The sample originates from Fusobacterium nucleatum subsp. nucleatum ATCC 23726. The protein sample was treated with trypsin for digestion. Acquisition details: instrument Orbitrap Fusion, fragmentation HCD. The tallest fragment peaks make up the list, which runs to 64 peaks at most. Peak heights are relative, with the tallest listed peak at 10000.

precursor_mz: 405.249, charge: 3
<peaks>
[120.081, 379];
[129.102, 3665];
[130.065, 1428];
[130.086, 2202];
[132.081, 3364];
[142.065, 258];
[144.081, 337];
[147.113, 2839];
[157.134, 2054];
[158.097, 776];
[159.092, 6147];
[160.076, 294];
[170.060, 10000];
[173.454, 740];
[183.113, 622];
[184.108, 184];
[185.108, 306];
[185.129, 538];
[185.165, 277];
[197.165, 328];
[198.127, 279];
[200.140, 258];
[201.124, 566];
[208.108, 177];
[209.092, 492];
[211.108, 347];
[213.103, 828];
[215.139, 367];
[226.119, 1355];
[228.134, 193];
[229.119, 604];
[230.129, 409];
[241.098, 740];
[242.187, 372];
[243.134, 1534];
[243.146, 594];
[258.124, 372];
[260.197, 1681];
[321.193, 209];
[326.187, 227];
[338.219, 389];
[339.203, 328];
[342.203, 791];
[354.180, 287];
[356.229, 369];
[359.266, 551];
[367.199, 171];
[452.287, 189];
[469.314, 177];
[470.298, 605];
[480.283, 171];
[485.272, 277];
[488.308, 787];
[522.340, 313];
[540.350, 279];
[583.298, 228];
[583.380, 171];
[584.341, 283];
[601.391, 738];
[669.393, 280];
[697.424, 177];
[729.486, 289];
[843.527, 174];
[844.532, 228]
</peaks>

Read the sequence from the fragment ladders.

Neutral mass 1212.725 Da (precursor m/z 405.249, 3+).

y series (read from the C-terminus; start 19.018, water plus a proton):
y1 147.113: +128.095 = K
y2 260.197: +113.084 = L/I
y3 359.266: +99.069 = V
y4 488.308: +129.042 = E
y5 601.391: +113.083 = L/I
y6 729.486: +128.095 = K
y7 843.527: +114.041 = N
From the final y ion to the full peptide (MH+): 370.21 = a gap of unknown composition

So far the sequence reads [370.21 Da]NKLEVLK, with masses in place of the unread parts. I and L are not distinguished.

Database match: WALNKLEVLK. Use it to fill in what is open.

The gap of 370.21 is WAL, calculated 370.200.
The peptide's calculated mass is 1212.723 Da.

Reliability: 99%
Annotation:
ion	m/z
y1-18	129.102
y1-17	130.086
y1	147.113
imm. W	159.092
a2	230.129
y2-18	242.187
b2	258.124
y2	260.197
internal LEV	342.203
internal LNK	356.229
y3	359.266
internal LNKL	469.314
y4-18	470.298
internal NKLE	485.272
y4	488.308
y5-18	583.380
y5	601.391
y6	729.486
y7	843.527